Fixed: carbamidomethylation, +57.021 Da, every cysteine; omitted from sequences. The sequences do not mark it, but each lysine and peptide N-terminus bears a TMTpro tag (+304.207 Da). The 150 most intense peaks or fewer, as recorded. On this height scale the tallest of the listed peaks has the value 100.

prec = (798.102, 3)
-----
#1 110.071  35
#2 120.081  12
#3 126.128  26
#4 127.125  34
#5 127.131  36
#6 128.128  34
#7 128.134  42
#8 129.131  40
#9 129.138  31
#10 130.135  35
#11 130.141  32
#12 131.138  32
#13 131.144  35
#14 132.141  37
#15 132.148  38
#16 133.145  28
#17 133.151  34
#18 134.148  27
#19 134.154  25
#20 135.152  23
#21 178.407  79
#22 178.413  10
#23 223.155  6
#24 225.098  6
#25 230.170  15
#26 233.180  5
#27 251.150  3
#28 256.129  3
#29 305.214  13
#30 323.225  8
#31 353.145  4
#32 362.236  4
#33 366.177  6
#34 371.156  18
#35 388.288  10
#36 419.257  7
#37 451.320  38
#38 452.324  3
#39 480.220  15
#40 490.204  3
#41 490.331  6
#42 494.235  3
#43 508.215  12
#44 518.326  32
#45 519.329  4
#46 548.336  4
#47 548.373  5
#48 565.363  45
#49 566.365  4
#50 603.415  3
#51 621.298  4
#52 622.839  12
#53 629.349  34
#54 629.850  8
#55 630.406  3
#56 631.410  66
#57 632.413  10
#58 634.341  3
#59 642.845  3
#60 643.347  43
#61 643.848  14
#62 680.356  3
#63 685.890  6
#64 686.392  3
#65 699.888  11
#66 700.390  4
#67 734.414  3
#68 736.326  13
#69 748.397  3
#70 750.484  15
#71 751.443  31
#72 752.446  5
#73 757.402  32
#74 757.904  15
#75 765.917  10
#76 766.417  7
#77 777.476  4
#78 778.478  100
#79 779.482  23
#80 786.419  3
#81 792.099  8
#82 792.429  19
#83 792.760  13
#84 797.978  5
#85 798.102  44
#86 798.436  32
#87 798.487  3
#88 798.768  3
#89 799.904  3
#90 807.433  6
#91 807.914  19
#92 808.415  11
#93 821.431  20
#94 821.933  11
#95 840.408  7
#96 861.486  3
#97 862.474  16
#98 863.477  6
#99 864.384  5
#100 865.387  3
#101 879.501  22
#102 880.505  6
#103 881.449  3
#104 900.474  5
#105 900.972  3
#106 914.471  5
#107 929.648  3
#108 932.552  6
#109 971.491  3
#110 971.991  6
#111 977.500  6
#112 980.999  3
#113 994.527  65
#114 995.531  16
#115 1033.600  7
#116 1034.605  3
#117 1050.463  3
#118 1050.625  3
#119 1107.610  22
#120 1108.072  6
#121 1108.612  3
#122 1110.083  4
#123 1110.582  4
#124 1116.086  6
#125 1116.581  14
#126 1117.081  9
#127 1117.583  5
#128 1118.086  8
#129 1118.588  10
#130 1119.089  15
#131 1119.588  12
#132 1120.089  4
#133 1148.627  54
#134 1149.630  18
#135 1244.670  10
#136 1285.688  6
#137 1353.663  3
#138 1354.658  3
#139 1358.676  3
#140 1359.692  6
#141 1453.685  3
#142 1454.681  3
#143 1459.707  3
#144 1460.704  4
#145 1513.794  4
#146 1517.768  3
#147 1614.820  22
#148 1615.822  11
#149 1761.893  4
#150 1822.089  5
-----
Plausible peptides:
  GGVLFPGTDHIDQWNK - confident, 99%
Molecular formula: C97[13C]14H168N24[15N]4O30 | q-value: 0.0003 | Protein's organism: Homo sapiens | Observed mass: 2391.284 Da | Residues the ladder does not order: none
Peak identities:
778.478: b5
631.410: b4
994.527: y5
1148.627: b9
565.363: y2
798.102: p^3
643.347: b10^2
128.134: reporter ion
129.131: reporter ion
132.148: reporter ion
451.320: y1
132.141: reporter ion
127.131: reporter ion
110.071: imm H
130.135: reporter ion
131.144: reporter ion
127.125: reporter ion
128.128: reporter ion
133.151: reporter ion
518.326: b3
130.141: reporter ion
798.436: p^3 iso1
757.402: b12^2
131.138: reporter ion
751.443: y3
129.138: reporter ion
133.145: reporter ion
134.148: reporter ion
126.128: reporter ion
134.154: reporter ion
135.152: reporter ion
779.482: b5 iso1
1614.820: y11
1107.610: y6
879.501: y4
821.431: b13^2
792.429: p-17^3
807.914: y11^2
371.156: internal PGTD
1149.630: b9 iso1
995.531: y5 iso1
862.474: y4-17
757.904: b12^2 iso1
750.484: a5
643.848: b10^2 iso1
305.214: whole tag
792.760: p-17^3 iso1
120.081: imm F
622.839: y7^2
508.215: internal PGTDH
699.888: b11^2
821.933: b13^2 iso1
1615.822: y11 iso1
808.415: y11^2 iso1
1244.670: y7
632.413: b4 iso1
792.099: p-18^3
419.257: b2
1033.600: b8
1359.692: y8
971.991: b15^2 iso1
490.331: a3
977.500: y5-17
223.155: internal HI-28
366.177: internal DHI
932.552: b7
1285.688: b10
880.505: y4 iso1
863.477: y4-17 iso1
914.471: b14^2
752.446: y3 iso1
519.329: b3 iso1
621.298: internal PGTDHI
700.390: b11^2 iso1
1513.794: b12
548.336: y2-17
566.365: y2 iso1
362.236: b1
1761.893: y12
1108.612: y6 iso1
971.491: b15^2
251.150: internal HI
861.486: y4-18
452.324: y1 iso1
1517.768: y10
603.415: a4
734.414: y3-17
798.768: p^3 iso2
494.235: internal HIDQ
881.449: y12^2
680.356: y8^2
634.341: b10-18^2
748.397: b12-18^2
256.129: internal PGT
1034.605: b8 iso1

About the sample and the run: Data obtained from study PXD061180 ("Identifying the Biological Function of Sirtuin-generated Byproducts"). Origin (species): Homo sapiens. Sample details: strain: HCT116; material: cell lysate; extract: soluble fraction after 48-58 °C heat gradient; multiplexed treatments: water control, O-acetyl-ADP-ribose, ADP-ribose, nicotinamide, NAD, AMP (1 mM each). Proteolysis: trypsin. The fragmentation method was HCD, and the measurements were made on Orbitrap Fusion Lumos.